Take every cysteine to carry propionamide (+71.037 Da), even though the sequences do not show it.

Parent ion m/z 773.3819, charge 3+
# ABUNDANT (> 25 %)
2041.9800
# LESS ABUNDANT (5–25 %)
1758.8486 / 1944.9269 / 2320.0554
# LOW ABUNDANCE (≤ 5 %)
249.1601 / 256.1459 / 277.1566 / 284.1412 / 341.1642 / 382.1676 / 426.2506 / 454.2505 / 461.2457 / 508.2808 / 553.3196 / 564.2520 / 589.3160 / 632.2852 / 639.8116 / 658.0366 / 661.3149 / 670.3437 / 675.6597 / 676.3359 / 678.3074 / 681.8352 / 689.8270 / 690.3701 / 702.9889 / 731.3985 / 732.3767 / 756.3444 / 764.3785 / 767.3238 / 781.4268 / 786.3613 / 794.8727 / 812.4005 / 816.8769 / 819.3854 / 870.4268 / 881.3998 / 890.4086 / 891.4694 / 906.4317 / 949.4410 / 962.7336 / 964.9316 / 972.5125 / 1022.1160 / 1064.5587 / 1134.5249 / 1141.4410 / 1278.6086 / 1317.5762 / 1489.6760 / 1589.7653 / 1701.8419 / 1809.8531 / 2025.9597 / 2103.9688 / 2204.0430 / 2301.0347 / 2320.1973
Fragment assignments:
508.2808  y4
819.3854  y6 +HC
890.4086  y7 +A
1489.6760  y12
794.8727  y13^2 +V
1701.8419  y14 +I
1758.8486  y15 +G
1944.9269  y16 +W
2041.9800  y17 +P
277.1566  b2 +LY
786.3613  y13-17^2
249.1601  a2
256.1459  internal-PW-28
284.1412  internal-PW
Proposed sequence: LYPWGIVEVENQAHCDFVK
ID confidence: secure, 99%
Modified residues: only the fixed ones
Chemical formula: C107H156N26O30S
Share of listed intensity explained: 63%
Protein: Septin-5 (SEPTIN5, Q99719)
Position in protein: 264-282
Residues the ladder does not order: L1-Y2, E8-Q12, H14-C15, D16-K19

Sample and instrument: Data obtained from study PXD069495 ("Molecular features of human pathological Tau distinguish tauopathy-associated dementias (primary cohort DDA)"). This sample is of Homo sapiens origin. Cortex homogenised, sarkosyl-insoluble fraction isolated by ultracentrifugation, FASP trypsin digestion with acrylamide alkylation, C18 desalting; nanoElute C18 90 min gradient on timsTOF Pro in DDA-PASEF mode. Recorded for this sample: material: cerebral cortex; clinical group: Alzheimer disease; extract: sarkosyl-insoluble fraction. Protein digestion was performed with trypsin. Instrument of acquisition: timsTOF Pro.